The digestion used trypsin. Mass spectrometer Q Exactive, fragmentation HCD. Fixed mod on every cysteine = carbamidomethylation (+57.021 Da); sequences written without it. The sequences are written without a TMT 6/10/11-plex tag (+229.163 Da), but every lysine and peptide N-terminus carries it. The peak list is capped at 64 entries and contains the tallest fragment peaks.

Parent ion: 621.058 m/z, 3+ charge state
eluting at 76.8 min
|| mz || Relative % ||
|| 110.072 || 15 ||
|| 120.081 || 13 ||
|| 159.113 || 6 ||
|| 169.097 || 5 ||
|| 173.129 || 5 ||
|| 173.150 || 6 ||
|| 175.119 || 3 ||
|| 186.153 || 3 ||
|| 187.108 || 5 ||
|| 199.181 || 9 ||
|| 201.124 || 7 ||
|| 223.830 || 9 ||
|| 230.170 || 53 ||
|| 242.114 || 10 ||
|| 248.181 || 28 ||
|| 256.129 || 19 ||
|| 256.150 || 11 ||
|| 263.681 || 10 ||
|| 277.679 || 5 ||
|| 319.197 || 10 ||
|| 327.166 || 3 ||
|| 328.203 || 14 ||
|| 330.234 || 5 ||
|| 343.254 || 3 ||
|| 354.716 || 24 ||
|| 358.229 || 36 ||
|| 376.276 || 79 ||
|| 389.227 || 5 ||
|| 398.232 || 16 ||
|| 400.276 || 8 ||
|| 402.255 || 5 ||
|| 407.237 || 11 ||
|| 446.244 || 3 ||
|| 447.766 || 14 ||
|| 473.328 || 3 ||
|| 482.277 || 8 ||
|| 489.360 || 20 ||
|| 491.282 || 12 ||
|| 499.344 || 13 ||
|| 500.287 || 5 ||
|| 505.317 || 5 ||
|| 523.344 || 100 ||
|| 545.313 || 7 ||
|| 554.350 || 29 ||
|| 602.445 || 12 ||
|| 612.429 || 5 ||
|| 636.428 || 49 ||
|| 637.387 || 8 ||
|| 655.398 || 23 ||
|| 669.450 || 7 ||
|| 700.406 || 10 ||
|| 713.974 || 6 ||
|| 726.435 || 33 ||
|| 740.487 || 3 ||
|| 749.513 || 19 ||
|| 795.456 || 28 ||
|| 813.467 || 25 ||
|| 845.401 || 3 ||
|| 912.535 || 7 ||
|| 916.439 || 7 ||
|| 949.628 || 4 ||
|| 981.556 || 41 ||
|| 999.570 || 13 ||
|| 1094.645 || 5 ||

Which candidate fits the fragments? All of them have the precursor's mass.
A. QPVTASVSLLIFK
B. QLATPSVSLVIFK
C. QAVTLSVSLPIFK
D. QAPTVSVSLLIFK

A, which is QPVTASVSLLIFK.

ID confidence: 99%
Ions assigned:
376.276: y1
523.344: y2
636.428: y3
749.513: y4
949.628: y6
358.229: b1
554.350: b3
655.398: b4
726.435: b5
813.467: b6
912.535: b7
999.570: b8
637.387: b4-H2O
795.456: b6-H2O
981.556: b8-H2O
1094.645: b9-H2O
330.234: a1
159.113: internal-SV-CO
169.097: internal-SV-H2O
173.129: internal-VT-CO
187.108: internal-SV
201.124: internal-VT
120.081: F immonium
230.170: tag ion